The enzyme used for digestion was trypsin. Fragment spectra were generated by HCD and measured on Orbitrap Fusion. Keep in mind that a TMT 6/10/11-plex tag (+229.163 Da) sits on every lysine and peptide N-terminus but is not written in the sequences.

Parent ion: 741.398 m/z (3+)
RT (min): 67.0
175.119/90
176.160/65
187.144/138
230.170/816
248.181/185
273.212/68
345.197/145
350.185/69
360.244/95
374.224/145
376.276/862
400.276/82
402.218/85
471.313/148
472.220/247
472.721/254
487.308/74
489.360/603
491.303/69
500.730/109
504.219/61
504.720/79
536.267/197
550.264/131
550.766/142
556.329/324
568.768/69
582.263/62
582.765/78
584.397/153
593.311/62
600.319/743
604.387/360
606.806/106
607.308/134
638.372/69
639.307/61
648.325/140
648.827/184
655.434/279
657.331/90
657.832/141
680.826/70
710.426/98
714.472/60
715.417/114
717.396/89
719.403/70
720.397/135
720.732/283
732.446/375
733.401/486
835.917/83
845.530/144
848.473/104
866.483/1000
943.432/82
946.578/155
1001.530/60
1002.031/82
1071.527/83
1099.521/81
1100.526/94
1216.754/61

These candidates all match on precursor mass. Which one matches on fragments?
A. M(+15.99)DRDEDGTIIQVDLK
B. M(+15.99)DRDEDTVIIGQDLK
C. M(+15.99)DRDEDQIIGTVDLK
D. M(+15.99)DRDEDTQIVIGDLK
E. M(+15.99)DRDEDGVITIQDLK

E, i.e. M(+15.99)DRDEDGVITIQDLK. The b and y ion matches total 5 for A, 6 for B, 5 for C, 5 for D and 8 for E.

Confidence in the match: near certain
Peak annotations: tag ion at 230.170 | y1 at 376.276 | y2 at 489.360 | b6(2+) at 504.219 | b8(2+) at 582.263 | b8(2+) isotope at 582.765 | y3 at 604.387 | y4-NH3 at 715.417 | y4 at 732.446 | y5 at 845.530 | b6-CH4SO at 943.432 | y6 at 946.578 | b8-CH4SO at 1099.521 | b8-CH4SO isotope at 1100.526